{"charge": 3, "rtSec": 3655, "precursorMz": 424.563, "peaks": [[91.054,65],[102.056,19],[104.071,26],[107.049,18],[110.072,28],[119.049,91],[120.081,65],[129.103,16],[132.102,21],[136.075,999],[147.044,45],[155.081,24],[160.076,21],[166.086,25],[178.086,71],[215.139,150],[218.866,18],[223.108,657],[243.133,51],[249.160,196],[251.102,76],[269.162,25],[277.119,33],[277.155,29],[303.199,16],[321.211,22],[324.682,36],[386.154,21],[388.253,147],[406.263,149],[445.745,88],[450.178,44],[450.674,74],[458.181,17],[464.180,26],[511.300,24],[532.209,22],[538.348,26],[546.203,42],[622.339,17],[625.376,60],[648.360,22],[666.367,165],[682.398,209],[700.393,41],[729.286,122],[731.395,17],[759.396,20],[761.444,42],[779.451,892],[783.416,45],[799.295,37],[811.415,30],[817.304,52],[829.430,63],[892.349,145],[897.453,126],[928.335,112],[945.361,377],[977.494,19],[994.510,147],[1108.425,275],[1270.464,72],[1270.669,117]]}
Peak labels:
* 136.075 = Y immonium
* 779.451 = y7
* 223.108 = a2
* 682.398 = y6
* 249.160 = int. YL-CO
* 215.139 = int. LE-CO
* 445.745 = y8-H2O++
* 251.102 = b2
* 625.376 = y5
* 243.133 = int. LE
* 761.444 = y7-H2O
* 277.155 = int. YL
* 110.072 = H immonium
* 538.348 = y4
* 269.162 = y2
* 511.300 = int. PGSIR
* 155.081 = int. PG
* 648.360 = int. PGSIRH
* 132.102 = y1
* 102.056 = E immonium
Candidate peptides:
  SYLEPGSIRHI (near certain, 99%)
Mods: none | Bond coverage: 7 of 10 | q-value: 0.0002 | Protein: DNA polymerase epsilon catalytic subunit A (POLE, Q07864) | Protein positions: 1477-1487 | Protein's organism: Homo sapiens | Residues the ladder does not order: S1-Y2, L3-E4, I8-R9

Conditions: The origin of the sample is Homo sapiens. Sample details: extract: MHC class I immunoprecipitated peptides. There was no protease digestion in this experiment. The peptides were measured on orbitrap.